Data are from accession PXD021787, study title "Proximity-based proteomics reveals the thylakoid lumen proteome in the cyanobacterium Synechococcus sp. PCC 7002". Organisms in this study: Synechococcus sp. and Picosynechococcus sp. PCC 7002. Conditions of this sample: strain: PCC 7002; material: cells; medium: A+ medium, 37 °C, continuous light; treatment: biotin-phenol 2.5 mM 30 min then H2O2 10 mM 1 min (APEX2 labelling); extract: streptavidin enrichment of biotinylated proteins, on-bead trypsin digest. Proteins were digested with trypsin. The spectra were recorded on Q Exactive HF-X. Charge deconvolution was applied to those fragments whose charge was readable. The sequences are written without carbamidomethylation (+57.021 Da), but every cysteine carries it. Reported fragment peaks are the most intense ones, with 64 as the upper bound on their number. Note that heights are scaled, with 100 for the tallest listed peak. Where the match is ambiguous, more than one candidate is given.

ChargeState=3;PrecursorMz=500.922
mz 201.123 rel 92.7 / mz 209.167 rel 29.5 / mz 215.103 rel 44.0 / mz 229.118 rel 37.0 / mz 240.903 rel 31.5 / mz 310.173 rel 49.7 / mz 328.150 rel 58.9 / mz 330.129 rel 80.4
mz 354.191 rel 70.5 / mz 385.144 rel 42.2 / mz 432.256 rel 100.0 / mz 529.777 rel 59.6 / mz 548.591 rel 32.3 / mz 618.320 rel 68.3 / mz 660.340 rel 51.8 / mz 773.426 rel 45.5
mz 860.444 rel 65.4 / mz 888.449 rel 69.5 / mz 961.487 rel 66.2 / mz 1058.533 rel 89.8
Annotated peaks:
y(3): 432.256
y(5): 618.320
y(7): 860.444
y(8): 961.487
y(9)(2+): 529.777
b(2): 215.103
b(3): 330.129
int. DI-CO: 201.123
int. DI: 229.118
int. PTE: 328.150
Candidate sequences: {"VDDIPTEIADKER": "very strong"}
Modifications: none
Formula: C63H105N17O25
Calculated mass: 1499.7468 Da
Matched intensity: 57%
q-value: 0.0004
Protein: Elongation factor Ts (tsf, B1XQQ0)
Neutral mass: 1499.744 Da